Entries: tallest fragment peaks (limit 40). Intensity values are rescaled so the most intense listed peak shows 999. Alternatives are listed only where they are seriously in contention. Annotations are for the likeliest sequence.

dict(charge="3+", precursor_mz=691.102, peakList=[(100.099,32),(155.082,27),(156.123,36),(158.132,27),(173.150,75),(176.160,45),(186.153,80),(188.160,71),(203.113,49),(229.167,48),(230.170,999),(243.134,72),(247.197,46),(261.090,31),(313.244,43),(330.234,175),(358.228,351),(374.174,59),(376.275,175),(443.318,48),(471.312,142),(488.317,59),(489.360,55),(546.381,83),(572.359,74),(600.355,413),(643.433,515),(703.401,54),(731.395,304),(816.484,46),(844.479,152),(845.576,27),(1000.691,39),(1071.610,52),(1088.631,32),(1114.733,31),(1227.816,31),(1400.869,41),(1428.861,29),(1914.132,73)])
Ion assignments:
155.082 → internal-PG
230.170 → whole tag
243.134 → internal-LE
261.090 → internal-EM
330.234 → a(1)
358.228 → b(1)
374.174 → internal-LEM
376.275 → y(1)
443.318 → a(2)
471.312 → b(2)
489.360 → y(2)
546.381 → y(3)
572.359 → a(3)
600.355 → b(3)
643.433 → y(4)
703.401 → a(4)
731.395 → b(4)
816.484 → a(5)
844.479 → b(5)
1000.691 → y(5)
1071.610 → b(7)
1114.733 → y(6)
1227.816 → y(7)
1400.869 → a(8)
1428.861 → b(8)
Putative peptide: (+229.16)-QLEMILNK(+229.16)PGLK(+229.16), 99%
Modified residues: a TMT 6/10/11-plex tag on the N-terminus, a TMT 6/10/11-plex tag on K8 and a TMT 6/10/11-plex tag on K12
Share of listed intensity explained: 84%
Cleavages seen: 11 of 11
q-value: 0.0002
Observed mass: 2070.284 Da
Residues the ladder does not order: none

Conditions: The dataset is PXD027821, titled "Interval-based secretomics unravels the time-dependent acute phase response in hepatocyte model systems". This one is from Homo sapiens. Sample conditions: material: secretome (cell culture supernatant). Proteins were proteolysed with trypsin. The mass spectrometer used for acquisition was Q Exactive.